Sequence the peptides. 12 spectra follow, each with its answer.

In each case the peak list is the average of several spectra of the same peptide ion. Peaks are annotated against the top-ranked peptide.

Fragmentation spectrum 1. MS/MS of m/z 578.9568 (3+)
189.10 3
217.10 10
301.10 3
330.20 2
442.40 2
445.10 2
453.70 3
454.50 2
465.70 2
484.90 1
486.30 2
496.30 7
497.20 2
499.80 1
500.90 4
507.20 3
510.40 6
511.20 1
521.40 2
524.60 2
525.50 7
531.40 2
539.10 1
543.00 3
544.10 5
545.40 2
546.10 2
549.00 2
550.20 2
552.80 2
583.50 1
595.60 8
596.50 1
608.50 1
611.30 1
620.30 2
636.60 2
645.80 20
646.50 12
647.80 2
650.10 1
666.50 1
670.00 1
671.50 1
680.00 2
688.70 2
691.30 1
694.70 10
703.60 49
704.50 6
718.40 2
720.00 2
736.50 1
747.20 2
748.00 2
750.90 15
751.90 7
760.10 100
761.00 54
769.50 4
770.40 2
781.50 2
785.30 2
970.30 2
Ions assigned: y13^2+ 760.10; y12^2+ 703.60; y11^2+ 645.80; y13-18^2+ 750.90; y12-18^2+ or y12-17^2+ 694.70; b2 217.10; y10^2+ 595.60; y4 496.30; y8^2+ 510.40; y6 769.50; y7^2+ 453.70; a2 189.10; y13^3+ 507.20; y4 iso1 497.20; b3 330.20; b5 546.10; y6 iso1 770.40
Likeliest peptide: SELDTGILHWSPSHR [0.99]
Formula: C76H115N23O24; Taxon: Schizosaccharomyces pombe

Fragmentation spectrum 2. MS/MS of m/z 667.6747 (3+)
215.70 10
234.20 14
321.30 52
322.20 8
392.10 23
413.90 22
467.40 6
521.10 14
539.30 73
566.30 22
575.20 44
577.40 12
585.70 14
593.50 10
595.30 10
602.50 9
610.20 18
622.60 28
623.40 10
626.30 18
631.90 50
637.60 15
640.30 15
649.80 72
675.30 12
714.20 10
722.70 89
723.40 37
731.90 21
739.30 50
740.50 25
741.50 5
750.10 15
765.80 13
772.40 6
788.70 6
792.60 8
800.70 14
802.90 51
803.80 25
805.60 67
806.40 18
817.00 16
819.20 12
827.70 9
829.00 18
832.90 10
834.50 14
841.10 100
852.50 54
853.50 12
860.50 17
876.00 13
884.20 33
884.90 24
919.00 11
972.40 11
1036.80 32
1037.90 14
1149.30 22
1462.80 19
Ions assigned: b15^2+ 841.10; y5 539.30; b14^2+ 805.60; y8 852.50; y3 321.30; y7 739.30; b11^2+ 631.90; b10^2+ 575.20; b16^2+ 884.20; y4 392.10; b10-18^2+ 566.30; b13^2+ 731.90; b13 1462.80; y2 234.20; y8-18 834.50; b12^2+ 675.30; y8 iso1 853.50; b7 792.60
Likeliest peptide: M[Oxidation]ETSLTLDELLSLFASSK [0.90]
Formula: C87H145N19O32S; Taxon: Schizosaccharomyces pombe

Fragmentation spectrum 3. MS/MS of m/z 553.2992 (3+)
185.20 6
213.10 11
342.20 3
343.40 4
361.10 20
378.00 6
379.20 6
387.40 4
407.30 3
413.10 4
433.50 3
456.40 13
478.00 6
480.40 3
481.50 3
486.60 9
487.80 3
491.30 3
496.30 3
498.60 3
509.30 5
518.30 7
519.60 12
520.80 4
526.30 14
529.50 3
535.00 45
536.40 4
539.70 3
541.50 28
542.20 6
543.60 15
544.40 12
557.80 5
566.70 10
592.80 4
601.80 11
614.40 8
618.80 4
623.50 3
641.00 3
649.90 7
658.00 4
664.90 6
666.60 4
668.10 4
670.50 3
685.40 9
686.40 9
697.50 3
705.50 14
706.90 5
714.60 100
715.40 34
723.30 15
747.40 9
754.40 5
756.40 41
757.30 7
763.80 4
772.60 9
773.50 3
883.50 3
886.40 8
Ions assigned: y13-18^2+ 714.60; b14^2+ 756.40; y13^2+ 723.30; b5 526.30; y4 456.40; b11^2+ 601.80; b2 213.10; y10^2+ 566.70; b14-18^2+ 747.40; b6 686.40; y6 685.40; b8 886.40; y11-18^2+ 614.40; b7^2+ 379.20; a2 185.20; b13^2+ 706.90; y11^2+ 623.50; y8-18 883.50
Likeliest peptide: LVEALC[Carbamidomethyl]AESQTPLVK [0.99]
Formula: C72H124N18O24S; Taxon: Schizosaccharomyces pombe

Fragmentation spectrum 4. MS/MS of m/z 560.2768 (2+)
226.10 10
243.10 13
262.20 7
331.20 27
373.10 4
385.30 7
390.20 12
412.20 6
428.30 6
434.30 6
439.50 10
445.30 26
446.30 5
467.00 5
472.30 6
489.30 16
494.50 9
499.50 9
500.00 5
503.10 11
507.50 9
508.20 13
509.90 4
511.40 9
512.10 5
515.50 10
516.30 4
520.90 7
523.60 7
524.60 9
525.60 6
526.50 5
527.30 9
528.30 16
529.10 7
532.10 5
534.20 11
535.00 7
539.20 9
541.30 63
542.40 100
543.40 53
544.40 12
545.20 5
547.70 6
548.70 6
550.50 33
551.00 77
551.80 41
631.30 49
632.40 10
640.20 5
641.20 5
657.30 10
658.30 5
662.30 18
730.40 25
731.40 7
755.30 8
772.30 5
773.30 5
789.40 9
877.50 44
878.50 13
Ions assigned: parent-18^2+ 551.00; y6 631.30; y8 877.50; y3 331.20; y4 445.30; y7 730.40; b4 489.30; b2 243.10; y8 iso1 878.50; y5 544.40; b3 390.20; b2-17 226.10; y6 iso1 632.40; y8^2+ 439.50; b6-18 657.30; b7 789.40; y5-17 527.30; y7 iso1 731.40; y4-17 428.30; b4-17 472.30; b7-17 772.30; y4 iso1 446.30; b3-17 373.10
Likeliest peptide: NQM[Oxidation]VSVNPSK [0.99]
Formula: C45H78N14O17S; Taxon: Schizosaccharomyces pombe

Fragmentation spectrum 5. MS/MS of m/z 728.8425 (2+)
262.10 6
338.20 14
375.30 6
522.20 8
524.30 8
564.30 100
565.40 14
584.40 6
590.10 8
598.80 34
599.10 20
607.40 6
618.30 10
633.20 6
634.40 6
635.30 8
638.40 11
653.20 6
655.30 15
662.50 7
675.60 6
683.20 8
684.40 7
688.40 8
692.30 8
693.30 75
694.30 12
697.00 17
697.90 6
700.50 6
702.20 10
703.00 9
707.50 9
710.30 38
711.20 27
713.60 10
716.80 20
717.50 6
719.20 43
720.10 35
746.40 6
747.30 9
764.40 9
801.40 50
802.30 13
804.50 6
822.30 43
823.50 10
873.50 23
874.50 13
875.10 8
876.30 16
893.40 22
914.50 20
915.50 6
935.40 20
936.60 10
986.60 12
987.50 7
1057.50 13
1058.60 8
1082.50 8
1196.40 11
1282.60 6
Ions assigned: y4 564.30; y5 693.30; y6 822.30; y9^2+ 598.80; b7 893.40; y7 935.40; b7-17 876.30; y2 338.20; y4 iso1 565.40; y5 iso1 694.30; y9 1196.40; y7 iso1 936.60; b5-17 618.30; b6-17 747.30; b6 764.40; b5 635.30; y8 1082.50; b4 522.20; b10 1282.60; b6-18 746.40; b3 375.30; a5 607.40
Likeliest peptide: LFNM[Oxidation]LEEPEYR [0.99]
Formula: C65H97N15O21S; Taxon: Schizosaccharomyces pombe

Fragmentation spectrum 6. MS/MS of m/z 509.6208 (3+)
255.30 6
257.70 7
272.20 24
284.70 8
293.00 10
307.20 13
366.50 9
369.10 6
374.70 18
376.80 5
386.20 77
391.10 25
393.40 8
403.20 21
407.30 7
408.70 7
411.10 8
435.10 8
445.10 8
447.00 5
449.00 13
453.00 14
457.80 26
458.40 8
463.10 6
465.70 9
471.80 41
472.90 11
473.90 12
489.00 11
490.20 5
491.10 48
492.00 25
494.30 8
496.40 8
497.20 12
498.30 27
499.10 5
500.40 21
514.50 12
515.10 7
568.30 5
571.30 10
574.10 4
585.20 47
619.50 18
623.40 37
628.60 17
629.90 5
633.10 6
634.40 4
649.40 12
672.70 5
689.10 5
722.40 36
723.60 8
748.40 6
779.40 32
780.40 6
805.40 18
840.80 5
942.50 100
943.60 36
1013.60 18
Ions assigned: b8 942.50; y3 386.20; y5 585.20; b8^2+ 471.80; b5 623.40; b8 iso1 943.60; b6 722.40; b7 779.40; b9-18^2+ 498.30; y2 272.20; y7^2+ 403.20; b11-18^2+ 619.50; b9 1013.60; y6^2+ 374.70; y7 805.40; b11^2+ 628.60; y8^2+ 453.00; y4-17 497.20; b10^2+ 571.30; b6 iso1 723.60; y4^2+ 257.70; b7 iso1 780.40; y6 748.40; y5-17 568.30
Likeliest peptide: LPLWIVGYAQNPR [0.99]
Formula: C73H111N19O17; Taxon: Schizosaccharomyces pombe

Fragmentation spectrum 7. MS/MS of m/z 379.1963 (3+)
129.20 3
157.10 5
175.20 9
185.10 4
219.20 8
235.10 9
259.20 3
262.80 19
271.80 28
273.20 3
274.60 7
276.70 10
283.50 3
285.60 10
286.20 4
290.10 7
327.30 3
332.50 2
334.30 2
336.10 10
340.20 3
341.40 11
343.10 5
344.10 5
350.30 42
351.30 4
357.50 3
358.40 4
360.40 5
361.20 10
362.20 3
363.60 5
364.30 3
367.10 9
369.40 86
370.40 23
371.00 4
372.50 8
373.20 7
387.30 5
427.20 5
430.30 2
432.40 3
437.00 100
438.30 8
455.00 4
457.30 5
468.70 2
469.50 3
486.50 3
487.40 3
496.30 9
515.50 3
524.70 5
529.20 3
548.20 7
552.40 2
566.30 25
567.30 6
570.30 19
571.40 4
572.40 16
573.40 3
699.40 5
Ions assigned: y3 437.00; b7^2+ or y9^3+ 350.30; y4 566.30; b6 570.30; b7-18^2+ 341.40; b6-18^2+ 276.70; b6^2+ 285.60; y1 175.20; y8^2+ 496.30; y2 290.10; y4 iso1 567.30; b7 699.40; b5 457.30; b6 iso1 571.40
Likeliest peptide: SGKPSLEFDR [0.99]
Formula: C49H78N14O17; Taxon: Schizosaccharomyces pombe

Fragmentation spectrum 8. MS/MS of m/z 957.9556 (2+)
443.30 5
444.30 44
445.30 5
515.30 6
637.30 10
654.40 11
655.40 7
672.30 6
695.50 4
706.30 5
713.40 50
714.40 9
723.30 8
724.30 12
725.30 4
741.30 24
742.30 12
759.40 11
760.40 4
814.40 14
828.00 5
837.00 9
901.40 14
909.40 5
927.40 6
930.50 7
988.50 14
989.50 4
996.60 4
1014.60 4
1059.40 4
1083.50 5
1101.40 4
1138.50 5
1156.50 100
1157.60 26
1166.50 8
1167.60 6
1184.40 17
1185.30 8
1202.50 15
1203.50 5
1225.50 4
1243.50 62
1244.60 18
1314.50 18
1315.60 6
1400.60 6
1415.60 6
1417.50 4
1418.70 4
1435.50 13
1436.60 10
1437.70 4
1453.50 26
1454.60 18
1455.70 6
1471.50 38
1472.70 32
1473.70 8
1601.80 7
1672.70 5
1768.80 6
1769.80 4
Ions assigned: y12 1156.50; y13 1243.50; y7 713.40; y4 444.30; b16 1471.50; y16 1472.70; b16-18 1453.50; y12 iso1 1157.60; b8-18 741.30; y14 1314.50; y13 iso1 1244.60; b13-18 1184.40; b13 1202.50; y9 901.40; y8 814.40; y10 988.50; b8 759.40; b7-18 654.40; y18^2+ 837.00; y7 iso1 714.40; y16 iso1 1473.70; b13-18 iso1 1185.30; y17 1601.80; y15 1415.60; b7 672.30; y5 515.30; b10 927.40; b19 1768.80; y14 iso1 1315.60; b15 1400.60; y4 iso1 445.30; b13 iso1 1203.50; b12-18 1083.50; y18 1672.70; b10-18 909.40; b4 443.30; y12-18 1138.50; b11-18 996.60; b12 1101.40; y13-18 1225.50; y11 1059.40; y10 iso1 989.50; b19 iso1 1769.80; b11 1014.60; b8 iso1 760.40
Likeliest peptide: NQAEGTASPASSTPTAPAEK [0.99]
Formula: C78H127N23O33; Taxon: Schizosaccharomyces pombe

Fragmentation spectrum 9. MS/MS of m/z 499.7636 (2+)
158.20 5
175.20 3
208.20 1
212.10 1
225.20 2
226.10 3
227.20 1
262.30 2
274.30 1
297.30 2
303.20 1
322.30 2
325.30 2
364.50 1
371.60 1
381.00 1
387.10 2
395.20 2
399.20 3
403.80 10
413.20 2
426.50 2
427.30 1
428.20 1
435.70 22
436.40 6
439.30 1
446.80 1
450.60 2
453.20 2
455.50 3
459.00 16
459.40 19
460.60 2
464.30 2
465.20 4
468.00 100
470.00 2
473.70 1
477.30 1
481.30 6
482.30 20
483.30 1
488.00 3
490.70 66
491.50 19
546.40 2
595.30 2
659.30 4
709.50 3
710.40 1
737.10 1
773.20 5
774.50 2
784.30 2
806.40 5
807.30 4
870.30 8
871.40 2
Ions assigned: parent-18^2+ 490.70; y7^2+ 435.70; b7-18^2+ 403.80; y7 870.30; y6 773.20; y1-17 158.20; b7-18 806.40; y5 659.30; y3 399.20; b2 226.10; y1 175.20; y7 iso1 871.40; b3-18 322.30; y4 546.40
Likeliest peptide: KPNLM[Oxidation]HSR [0.99]
Formula: C41H71N15O12S

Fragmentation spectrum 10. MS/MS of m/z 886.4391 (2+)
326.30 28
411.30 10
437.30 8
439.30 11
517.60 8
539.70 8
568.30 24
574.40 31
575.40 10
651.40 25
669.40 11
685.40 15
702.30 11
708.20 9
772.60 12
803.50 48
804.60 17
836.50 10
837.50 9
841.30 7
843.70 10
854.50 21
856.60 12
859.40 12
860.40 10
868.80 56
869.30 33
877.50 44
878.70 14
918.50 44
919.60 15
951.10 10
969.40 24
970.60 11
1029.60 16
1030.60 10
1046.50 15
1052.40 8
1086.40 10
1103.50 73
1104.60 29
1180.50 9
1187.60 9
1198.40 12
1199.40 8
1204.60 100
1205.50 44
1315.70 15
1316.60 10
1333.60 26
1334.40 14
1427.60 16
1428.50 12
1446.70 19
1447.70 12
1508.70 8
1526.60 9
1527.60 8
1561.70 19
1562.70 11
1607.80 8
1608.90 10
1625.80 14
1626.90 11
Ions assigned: y12 1204.60; y11 1103.50; y8 803.50; y9 918.50; y12 iso1 1205.50; parent-18^2+ 877.50; y6 574.40; y11 iso1 1104.60; b3 326.30; y13 1333.60; b6-18 651.40; b9 969.40; b5 568.30; b8 854.50; y15 1561.70; y14 1446.70; y8 iso1 804.60; b14 1427.60; y9 iso1 919.60; y7-17 685.40; y10 1046.50; y13 iso1 1334.40; b16 1625.80; b14 iso1 1428.50; y14 iso1 1447.70; b9 iso1 970.60; b4 439.30; b16 iso1 1626.90; b6 669.40; y15 iso1 1562.70; y7 702.30; b8-18 836.50; y6 iso1 575.40; a4 411.30; b11-18 1180.50; y12-17 1187.60; b15 1526.60; b15-18 1508.70; b15 iso1 1527.60; b16-18 1607.80; b10-18 1052.40
Likeliest peptide: PLDLETGQDTQGGDVVK [0.99]
Formula: C74H122N20O30; Taxon: Schizosaccharomyces pombe

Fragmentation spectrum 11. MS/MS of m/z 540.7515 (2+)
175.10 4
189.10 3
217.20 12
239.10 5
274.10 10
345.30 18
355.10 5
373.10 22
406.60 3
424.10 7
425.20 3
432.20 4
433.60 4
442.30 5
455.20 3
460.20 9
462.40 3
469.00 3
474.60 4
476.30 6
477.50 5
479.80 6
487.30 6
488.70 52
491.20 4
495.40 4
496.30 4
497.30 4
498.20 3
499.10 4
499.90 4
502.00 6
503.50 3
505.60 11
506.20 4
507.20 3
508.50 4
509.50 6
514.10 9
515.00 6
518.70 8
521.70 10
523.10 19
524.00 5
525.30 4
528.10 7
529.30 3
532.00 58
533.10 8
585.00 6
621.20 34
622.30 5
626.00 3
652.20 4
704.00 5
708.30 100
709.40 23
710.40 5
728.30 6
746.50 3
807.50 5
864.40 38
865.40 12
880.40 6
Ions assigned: y6 708.30; parent-18^2+ 532.00; y8 864.40; y5 621.20; y6 iso1 709.40; b4 373.10; b2 217.20; y8 iso1 865.40; b3 274.10; b5 460.20; y5 iso1 622.30; b4-18 355.10; a5 432.20; y1 175.10; y4-18 506.20; a2 189.10
Likeliest peptide: SEGVSPFSDR [0.99]
Formula: C45H69N13O18; Taxon: Schizosaccharomyces pombe

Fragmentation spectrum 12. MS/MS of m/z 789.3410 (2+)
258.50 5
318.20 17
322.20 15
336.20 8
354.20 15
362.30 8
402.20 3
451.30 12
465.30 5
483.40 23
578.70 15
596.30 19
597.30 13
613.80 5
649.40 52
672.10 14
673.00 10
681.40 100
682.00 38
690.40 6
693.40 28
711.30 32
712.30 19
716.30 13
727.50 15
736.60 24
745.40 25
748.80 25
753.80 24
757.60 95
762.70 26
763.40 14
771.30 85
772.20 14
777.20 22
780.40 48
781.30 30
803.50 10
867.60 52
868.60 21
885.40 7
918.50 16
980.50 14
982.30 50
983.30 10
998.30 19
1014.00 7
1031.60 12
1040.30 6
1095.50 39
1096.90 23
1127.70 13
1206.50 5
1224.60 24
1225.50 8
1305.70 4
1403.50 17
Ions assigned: y11^2+ 681.40; y7 867.60; y8 982.30; y9 1095.50; b6 711.30; y5 693.40; y10 1224.60; y7 iso1 868.60; b6 iso1 712.30; b5 596.30; b12 1403.50; b3 354.20; y2 322.20; y6-17 763.40; b9-18 980.50; y3 451.30; y8 iso1 983.30; y10 iso1 1225.50; b3-18 336.20; b8 885.40; y10-18 1206.50; b4-18 465.30
Likeliest peptide: SEHELDSSLEEM[Oxidation]R [0.99]
Formula: C62H100N18O28S; Taxon: Schizosaccharomyces pombe

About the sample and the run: organism=Schizosaccharomyces pombe. MS/MS fragmentation: CID. Fragment masses are of low resolution, good to about 0.5 m/z.